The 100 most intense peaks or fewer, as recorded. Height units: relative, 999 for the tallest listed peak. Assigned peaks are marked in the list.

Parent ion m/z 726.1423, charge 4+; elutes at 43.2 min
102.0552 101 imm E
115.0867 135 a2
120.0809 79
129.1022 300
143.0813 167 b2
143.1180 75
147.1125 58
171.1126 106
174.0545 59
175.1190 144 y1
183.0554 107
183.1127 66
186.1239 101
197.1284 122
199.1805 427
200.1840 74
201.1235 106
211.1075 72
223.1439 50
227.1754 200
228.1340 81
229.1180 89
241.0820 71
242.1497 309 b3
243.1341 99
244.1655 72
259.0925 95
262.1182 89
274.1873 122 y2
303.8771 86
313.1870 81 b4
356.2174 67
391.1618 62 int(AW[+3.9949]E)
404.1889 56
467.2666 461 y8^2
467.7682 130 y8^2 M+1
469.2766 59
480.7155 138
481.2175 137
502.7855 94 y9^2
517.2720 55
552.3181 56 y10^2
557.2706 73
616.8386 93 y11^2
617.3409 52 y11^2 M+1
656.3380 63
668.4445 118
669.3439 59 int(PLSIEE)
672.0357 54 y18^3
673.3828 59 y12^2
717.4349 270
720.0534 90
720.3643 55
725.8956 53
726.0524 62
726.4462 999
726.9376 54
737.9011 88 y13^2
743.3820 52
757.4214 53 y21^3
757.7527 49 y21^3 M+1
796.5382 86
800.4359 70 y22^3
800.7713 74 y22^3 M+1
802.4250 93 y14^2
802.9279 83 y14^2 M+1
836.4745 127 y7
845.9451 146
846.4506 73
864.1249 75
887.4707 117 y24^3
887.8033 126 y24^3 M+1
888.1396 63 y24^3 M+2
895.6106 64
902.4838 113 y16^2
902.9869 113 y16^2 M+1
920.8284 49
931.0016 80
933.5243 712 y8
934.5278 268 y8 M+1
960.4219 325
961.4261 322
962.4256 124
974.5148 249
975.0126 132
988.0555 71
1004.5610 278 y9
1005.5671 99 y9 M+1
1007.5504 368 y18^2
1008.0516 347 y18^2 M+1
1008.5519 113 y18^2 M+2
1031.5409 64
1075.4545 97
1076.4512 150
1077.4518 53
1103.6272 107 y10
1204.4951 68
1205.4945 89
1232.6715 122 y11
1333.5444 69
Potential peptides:
#1 AAVAW[+3.9949]EAGKPLSIEEIEVAPPKAHEVR - 85%
Elemental formula: C130H209N35O40; Calculated mass: 2900.5396 Da; Precursor error: +0.2 ppm; Matched intensity: 44%; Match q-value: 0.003; Observed mass: 2900.540 Da; Residues whose order the peaks leave open: A7-K9, P10-L11, S12-I13, P21-E25

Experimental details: The sample was obtained from Homo sapiens. Conditions of this sample: material: right atrium biopsy; clinical group: mitral valve regurgitation; fraction: 7. Digest: trypsin. Instrument: Q Exactive, HCD.